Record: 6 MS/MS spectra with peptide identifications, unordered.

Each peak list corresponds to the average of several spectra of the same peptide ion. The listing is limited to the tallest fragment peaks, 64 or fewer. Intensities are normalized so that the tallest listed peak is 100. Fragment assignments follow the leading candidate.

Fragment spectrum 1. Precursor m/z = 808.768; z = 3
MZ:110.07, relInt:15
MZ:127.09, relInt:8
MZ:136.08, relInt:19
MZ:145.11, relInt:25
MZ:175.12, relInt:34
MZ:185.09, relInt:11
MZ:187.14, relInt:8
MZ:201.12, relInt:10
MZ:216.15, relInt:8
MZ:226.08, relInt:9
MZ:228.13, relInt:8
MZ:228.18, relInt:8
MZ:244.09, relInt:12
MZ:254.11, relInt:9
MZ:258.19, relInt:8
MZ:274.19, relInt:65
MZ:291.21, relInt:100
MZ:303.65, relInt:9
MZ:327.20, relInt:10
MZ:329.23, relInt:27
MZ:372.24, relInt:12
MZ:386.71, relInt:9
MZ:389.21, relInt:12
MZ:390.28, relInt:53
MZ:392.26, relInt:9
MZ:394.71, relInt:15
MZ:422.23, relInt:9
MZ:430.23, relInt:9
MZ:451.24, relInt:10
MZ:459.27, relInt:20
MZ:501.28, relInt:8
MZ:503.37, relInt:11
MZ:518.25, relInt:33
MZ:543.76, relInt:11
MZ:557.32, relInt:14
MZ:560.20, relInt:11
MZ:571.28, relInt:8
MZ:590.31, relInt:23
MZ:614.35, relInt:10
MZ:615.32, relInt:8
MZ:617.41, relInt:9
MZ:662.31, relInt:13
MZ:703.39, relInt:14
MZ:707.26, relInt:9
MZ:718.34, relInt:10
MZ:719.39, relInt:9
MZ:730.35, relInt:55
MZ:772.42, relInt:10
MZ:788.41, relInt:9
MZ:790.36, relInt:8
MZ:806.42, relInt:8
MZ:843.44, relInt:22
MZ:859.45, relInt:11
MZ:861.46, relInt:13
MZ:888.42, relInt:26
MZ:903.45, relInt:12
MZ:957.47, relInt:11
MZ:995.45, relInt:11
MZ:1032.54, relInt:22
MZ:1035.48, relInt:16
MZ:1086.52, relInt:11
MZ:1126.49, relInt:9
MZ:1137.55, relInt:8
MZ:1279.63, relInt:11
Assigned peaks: {"291.21": "y1 +K[iTRAQ4plex]", "390.28": "y2 +V", "503.37": "y3 +I", "617.41": "y4 +N", "1032.54": "y8", "258.19": "b1 +[iTRAQ4plex]-L", "459.27": "b3 +SN", "719.39": "b5 +M[Oxidation]I", "806.42": "b6 +S", "274.19": "y1-NH3", "615.32": "y10-NH3++", "788.41": "b6-H2O", "859.45": "b7-H2O", "327.20": "internal-NIV", "145.11": "tag ion"}
Proposed sequence: [iTRAQ4plex]-LSNM[Oxidation]ISALSTTIGDENNIVK[iTRAQ4plex] (0.99)

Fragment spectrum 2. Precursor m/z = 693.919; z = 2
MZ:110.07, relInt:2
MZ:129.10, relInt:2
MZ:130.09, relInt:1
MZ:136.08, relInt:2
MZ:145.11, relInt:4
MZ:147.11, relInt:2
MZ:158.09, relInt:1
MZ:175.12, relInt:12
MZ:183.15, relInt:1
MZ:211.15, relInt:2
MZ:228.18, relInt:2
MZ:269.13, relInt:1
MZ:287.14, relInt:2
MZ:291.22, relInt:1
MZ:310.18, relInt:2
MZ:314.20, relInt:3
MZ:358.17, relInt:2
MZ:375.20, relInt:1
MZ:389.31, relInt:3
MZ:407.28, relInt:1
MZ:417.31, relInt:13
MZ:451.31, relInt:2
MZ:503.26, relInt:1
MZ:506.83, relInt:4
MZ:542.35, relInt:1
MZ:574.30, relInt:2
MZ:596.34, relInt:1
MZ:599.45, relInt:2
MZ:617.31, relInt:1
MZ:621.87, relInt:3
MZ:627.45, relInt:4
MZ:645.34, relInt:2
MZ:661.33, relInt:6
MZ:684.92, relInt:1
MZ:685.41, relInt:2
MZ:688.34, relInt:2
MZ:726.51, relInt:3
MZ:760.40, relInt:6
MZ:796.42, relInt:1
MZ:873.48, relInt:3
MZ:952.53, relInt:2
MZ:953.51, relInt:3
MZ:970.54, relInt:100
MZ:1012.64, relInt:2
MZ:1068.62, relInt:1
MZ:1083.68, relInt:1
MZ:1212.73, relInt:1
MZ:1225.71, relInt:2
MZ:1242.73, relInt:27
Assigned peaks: {"175.12": "y1 +R", "375.20": "y3 +AE", "503.26": "y4 +Q", "574.30": "y5 +A", "661.33": "y6 +S", "760.40": "y7 +V", "873.48": "y8 +I", "970.54": "y9 +P", "417.31": "b1 +[iTRAQ4plex]-K[iTRAQ4plex]", "627.45": "b3 +PI", "726.51": "b4 +V", "407.28": "b5++ +S", "1012.64": "b7 +AQ", "506.83": "b7++", "1083.68": "b8 +A", "542.35": "b8++", "1212.73": "b9 +E", "158.09": "y1-NH3", "287.14": "y2-NH3", "358.17": "y3-NH3", "952.53": "y9-H2O", "953.51": "y9-NH3", "389.31": "a1", "599.45": "a3", "684.92": "prec-H2O++", "685.41": "prec-NH3++", "183.15": "internal-PI-CO", "211.15": "internal-PI", "596.34": "internal-PIVSAQ", "145.11": "tag ion"}
Proposed sequence: [iTRAQ4plex]-K[iTRAQ4plex]PIVSAQAER (0.99)

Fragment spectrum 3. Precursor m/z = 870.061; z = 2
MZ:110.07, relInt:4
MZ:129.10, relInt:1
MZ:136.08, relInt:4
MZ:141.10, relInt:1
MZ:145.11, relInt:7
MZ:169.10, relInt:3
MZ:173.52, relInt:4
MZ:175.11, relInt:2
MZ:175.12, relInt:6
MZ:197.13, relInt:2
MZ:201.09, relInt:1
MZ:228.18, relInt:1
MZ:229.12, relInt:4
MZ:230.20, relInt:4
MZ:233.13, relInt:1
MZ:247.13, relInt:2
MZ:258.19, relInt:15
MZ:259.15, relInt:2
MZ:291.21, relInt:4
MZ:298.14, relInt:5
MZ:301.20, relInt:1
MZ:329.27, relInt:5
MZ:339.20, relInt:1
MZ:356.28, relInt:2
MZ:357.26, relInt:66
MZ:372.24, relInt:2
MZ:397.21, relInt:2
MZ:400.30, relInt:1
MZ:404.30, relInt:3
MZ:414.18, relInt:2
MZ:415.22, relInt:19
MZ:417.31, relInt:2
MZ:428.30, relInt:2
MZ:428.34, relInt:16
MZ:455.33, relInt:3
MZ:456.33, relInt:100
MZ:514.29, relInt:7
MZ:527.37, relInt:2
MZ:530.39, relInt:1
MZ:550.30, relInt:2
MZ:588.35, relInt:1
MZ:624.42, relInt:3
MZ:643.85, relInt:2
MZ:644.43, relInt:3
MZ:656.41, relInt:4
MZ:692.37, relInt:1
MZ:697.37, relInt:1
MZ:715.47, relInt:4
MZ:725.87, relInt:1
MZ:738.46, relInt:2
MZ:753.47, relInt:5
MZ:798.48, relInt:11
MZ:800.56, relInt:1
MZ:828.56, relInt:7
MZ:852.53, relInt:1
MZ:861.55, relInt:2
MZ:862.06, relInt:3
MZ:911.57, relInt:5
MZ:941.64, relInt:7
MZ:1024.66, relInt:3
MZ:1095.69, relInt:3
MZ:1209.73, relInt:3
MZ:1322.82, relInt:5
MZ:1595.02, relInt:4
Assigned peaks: {"175.12": "y1 +R", "588.35": "y5", "798.48": "y7 +PL", "911.57": "y8 +I", "1024.66": "y9 +L", "1095.69": "y10 +A", "1209.73": "y11 +N", "1322.82": "y12 +L", "417.31": "b1 +[iTRAQ4plex]-K[iTRAQ4plex]", "530.39": "b2 +L", "644.43": "b3 +N", "715.47": "b4 +A", "828.56": "b5 +L", "941.64": "b6 +I", "800.56": "a5", "861.55": "prec-NH3++", "145.11": "tag ion", "862.06": "prec-NH3++ M+1"}
Proposed sequence: [iTRAQ4plex]-K[iTRAQ4plex]LNALIPLQTALR (0.99)

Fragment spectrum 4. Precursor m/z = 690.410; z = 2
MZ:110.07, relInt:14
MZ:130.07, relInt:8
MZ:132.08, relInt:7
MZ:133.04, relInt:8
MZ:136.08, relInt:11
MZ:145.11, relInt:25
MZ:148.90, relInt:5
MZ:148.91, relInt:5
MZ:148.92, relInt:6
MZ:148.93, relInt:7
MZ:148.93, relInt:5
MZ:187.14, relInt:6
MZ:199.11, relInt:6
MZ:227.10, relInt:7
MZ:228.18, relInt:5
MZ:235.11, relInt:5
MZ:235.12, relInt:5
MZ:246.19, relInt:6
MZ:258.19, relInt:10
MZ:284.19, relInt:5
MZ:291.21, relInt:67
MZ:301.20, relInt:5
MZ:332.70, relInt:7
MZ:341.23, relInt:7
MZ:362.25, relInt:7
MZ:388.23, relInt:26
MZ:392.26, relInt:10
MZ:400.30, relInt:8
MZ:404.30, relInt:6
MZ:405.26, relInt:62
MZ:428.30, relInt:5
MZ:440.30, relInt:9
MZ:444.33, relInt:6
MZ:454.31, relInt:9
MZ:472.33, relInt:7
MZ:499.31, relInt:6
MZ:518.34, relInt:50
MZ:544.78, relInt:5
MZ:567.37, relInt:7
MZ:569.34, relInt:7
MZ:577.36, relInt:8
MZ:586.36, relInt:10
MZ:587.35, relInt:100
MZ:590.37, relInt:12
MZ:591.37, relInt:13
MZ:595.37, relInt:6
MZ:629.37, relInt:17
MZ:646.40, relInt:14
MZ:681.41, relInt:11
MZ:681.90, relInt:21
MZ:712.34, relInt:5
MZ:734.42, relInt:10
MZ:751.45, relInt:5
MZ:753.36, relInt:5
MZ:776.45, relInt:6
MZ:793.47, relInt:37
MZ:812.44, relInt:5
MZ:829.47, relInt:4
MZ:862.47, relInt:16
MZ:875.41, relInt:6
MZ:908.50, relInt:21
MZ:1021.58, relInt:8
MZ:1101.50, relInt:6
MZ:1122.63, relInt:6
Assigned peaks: {"291.21": "y1 +K[iTRAQ4plex]", "405.26": "y2 +N", "518.34": "y3 +I", "646.40": "y4 +Q", "793.47": "y5 +F", "908.50": "y6 +D", "1021.58": "y7 +L", "1122.63": "y8 +T", "258.19": "b1 +[iTRAQ4plex]-L", "472.33": "b3 +TL", "587.35": "b4 +D", "734.42": "b5 +F", "862.47": "b6 +Q", "388.23": "y2-NH3", "629.37": "y4-NH3", "776.45": "y5-NH3", "341.23": "b2-H2O", "454.31": "b3-H2O", "569.34": "b4-H2O", "444.33": "a3", "681.41": "prec-H2O++", "681.90": "prec-NH3++", "145.11": "tag ion"}
Proposed sequence: [iTRAQ4plex]-LTLDFQINK[iTRAQ4plex] (0.99)

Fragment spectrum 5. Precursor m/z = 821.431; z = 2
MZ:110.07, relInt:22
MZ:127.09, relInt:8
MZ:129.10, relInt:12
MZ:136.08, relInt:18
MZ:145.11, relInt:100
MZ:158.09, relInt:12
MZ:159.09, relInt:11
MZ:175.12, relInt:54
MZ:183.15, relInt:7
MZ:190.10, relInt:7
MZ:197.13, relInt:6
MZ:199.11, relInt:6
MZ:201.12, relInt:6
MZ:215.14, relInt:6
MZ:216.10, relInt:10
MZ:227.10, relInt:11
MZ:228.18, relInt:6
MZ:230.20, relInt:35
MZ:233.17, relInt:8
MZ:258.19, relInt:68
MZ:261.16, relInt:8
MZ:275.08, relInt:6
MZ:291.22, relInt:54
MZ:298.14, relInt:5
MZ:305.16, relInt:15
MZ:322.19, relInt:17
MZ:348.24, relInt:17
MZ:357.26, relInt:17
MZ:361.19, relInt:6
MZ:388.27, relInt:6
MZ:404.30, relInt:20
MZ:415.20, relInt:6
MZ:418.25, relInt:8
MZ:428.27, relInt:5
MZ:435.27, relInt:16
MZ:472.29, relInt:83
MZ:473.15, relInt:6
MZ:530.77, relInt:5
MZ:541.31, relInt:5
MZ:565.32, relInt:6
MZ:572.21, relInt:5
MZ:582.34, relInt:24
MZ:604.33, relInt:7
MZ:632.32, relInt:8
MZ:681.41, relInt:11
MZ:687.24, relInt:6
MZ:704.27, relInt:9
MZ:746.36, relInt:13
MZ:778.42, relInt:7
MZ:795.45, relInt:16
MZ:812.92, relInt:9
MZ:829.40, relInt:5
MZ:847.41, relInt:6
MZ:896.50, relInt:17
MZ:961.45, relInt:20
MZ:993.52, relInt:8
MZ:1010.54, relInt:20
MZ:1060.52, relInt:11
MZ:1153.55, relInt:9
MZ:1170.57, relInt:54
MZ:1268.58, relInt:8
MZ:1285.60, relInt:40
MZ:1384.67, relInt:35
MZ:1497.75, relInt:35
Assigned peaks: {"175.12": "y1 +R", "322.19": "y2 +F", "435.27": "y3 +L", "582.34": "y4 +F", "681.41": "y5 +V", "795.45": "y6 +N", "896.50": "y7 +T", "1010.54": "y8 +N", "1170.57": "y9 +C[Carbamidomethyl]", "1285.60": "y10 +D", "1384.67": "y11 +V", "258.19": "b1 +[iTRAQ4plex]-L", "357.26": "b2 +V", "472.29": "b3 +D", "632.32": "b4 +C[Carbamidomethyl]", "746.36": "b5 +N", "847.41": "b6 +T", "961.45": "b7 +N", "1060.52": "b8 +V", "158.09": "y1-NH3", "305.16": "y2-NH3", "418.25": "y3-NH3", "565.32": "y4-NH3", "778.42": "y6-NH3", "993.52": "y8-NH3", "1153.55": "y9-NH3", "1268.58": "y10-NH3", "829.40": "b6-H2O", "230.20": "a1", "604.33": "a4", "812.92": "prec-NH3++", "216.10": "internal-NT", "233.17": "internal-FL-CO", "261.16": "internal-FL", "275.08": "internal-C[Carbamidomethyl]N", "361.19": "internal-NVF", "145.11": "tag ion"}
Proposed sequence: [iTRAQ4plex]-LVDC[Carbamidomethyl]NTNVFLFR (0.99)

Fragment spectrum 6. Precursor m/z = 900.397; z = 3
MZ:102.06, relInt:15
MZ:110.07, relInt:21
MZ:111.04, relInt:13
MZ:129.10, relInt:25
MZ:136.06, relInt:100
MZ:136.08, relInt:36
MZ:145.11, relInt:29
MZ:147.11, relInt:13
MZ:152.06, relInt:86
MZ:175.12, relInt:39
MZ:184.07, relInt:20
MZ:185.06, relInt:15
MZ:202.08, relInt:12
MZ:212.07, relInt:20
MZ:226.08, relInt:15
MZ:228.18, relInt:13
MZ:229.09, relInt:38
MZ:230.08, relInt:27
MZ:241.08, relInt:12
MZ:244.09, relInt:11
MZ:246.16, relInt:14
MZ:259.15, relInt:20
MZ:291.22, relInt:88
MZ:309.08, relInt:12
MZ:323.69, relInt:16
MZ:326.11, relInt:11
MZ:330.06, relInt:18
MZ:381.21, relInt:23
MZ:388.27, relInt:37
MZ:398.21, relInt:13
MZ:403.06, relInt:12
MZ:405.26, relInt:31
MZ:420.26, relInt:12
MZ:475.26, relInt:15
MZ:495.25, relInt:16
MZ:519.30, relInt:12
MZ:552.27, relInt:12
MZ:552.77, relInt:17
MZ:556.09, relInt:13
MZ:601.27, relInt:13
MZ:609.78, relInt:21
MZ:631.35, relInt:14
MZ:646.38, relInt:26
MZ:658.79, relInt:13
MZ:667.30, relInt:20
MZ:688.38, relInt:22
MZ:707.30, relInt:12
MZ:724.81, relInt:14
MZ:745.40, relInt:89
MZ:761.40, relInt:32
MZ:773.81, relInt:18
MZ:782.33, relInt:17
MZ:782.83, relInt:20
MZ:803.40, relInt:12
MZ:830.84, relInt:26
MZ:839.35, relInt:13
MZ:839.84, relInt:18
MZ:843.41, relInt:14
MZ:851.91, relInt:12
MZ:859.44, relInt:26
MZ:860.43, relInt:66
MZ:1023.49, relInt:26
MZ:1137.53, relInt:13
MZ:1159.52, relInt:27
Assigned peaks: {"175.12": "y1 +R", "475.26": "y4 +NSV", "631.35": "y6 +GV", "688.38": "y7 +G", "745.40": "y8 +G", "859.44": "y9 +N", "646.38": "b3 +[iTRAQ4plex]-K[iTRAQ4plex]ND", "323.69": "b3++", "761.40": "b4 +D", "381.21": "b4++", "495.25": "b6++ +NN", "552.27": "b7++ +N", "609.78": "b8++ +D", "667.30": "b9++ +D", "724.81": "b10++ +D", "782.33": "b11++ +D", "839.35": "b12++ +N", "601.27": "b8-NH3++", "658.79": "b9-NH3++", "773.81": "b11-NH3++", "830.84": "b12-NH3++", "229.09": "internal-NGG", "136.08": "immonium Y", "145.11": "tag ion", "782.83": "b11++ M+1", "839.84": "b12++ M+1"}
Proposed sequence: [iTRAQ4plex]-K[iTRAQ4plex]NDDNNNDDDDNYNGGGVNSVR (0.99)

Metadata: The sample originates from Plasmodium falciparum. Note that fragmentation was by HCD.